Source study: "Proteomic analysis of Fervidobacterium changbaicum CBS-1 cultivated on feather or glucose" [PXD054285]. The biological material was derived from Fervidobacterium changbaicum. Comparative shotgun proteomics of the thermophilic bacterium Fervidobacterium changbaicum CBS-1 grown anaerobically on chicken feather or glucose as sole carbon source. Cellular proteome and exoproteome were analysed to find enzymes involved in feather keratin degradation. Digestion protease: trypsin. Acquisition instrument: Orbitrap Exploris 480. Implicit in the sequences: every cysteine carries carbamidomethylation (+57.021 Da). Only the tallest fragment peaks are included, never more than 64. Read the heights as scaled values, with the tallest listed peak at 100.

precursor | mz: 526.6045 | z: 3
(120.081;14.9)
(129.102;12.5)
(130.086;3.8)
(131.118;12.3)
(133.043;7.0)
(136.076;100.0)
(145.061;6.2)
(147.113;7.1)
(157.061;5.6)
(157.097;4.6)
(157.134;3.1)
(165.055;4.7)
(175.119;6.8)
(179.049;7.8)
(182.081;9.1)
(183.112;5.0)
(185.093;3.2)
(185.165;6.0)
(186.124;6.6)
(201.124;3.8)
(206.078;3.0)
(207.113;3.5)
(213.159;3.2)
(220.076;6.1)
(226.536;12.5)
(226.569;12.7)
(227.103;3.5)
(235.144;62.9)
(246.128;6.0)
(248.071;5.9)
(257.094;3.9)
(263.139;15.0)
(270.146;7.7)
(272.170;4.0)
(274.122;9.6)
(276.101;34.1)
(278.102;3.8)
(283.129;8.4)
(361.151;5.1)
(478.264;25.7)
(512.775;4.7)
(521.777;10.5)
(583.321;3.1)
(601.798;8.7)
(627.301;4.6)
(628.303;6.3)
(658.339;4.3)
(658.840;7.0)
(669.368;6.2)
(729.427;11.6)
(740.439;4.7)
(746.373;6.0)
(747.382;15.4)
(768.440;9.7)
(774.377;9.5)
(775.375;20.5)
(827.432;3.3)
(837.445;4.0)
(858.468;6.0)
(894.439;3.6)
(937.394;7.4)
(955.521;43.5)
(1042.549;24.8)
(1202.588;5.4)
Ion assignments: {"147.113": "y1", "729.427": "y6", "858.468": "y7", "955.521": "y8", "478.264": "y8(2+)", "1042.549": "y9", "521.777": "y9(2+)", "1202.588": "y10", "601.798": "y10(2+)", "658.339": "y11(2+)", "263.139": "b2", "129.102": "y1-18", "130.086": "y1-17", "512.775": "y9-18(2+)", "235.144": "a2", "157.097": "internal SP-28", "183.112": "internal SL-18", "185.093": "internal SP", "185.165": "internal VI-28", "201.124": "internal SL", "213.159": "internal VI", "220.076": "internal CS-28", "227.103": "internal PE", "246.128": "internal IC-28", "248.071": "internal CS", "274.122": "internal IC", "583.321": "internal PESLR", "133.043": "imm. C(cam)", "136.076": "imm. Y"}
Leading candidate: YVICSPESLRPEK (99%)
Calculated monoisotopic mass: 1576.7919 Da; Precursor mass error: -0.2 ppm; Explained intensity: 59%; Backbone bonds with an ion: 7 of 12; Cleavage: one end was not made by the enzyme